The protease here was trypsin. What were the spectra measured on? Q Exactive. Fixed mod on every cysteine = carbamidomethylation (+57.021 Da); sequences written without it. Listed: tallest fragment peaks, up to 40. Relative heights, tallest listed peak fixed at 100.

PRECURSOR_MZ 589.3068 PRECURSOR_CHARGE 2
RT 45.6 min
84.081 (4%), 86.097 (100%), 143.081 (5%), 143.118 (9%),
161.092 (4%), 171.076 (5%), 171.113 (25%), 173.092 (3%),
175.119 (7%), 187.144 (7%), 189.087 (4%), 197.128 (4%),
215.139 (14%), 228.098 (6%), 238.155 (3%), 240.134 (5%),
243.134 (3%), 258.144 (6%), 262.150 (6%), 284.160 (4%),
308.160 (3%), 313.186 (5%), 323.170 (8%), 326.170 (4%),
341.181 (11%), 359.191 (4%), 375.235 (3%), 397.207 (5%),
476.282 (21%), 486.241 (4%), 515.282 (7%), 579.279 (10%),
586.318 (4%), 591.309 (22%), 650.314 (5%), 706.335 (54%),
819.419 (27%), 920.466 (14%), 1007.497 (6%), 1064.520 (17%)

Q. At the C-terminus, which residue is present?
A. Arginine (R).

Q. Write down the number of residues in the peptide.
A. 11 residues long.

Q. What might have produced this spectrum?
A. IGSTIDDTISR 99%

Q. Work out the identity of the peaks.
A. L/I immonium = 86.097; a2 = 143.118; int(ST-CO) = 161.092; int(ST-H2O) = 171.076; b2 = 171.113; y1 = 175.119; int(TI-CO) = 187.144; int(ST) = 189.087; int(TI-H2O) = 197.128; int(TI) = 215.139; b3-H2O = 240.134; b3 = 258.144; y2 = 262.150; b4-H2O = 341.181; b4 = 359.191; y3 = 375.235; y4 = 476.282; y5 = 591.309; y6 = 706.335; y7 = 819.419; y8 = 920.466; y9 = 1007.497; y10 = 1064.520

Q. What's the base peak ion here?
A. m/z 86.097 corresponds to L/I immonium, i.e. the immonium ion of leucine or isoleucine.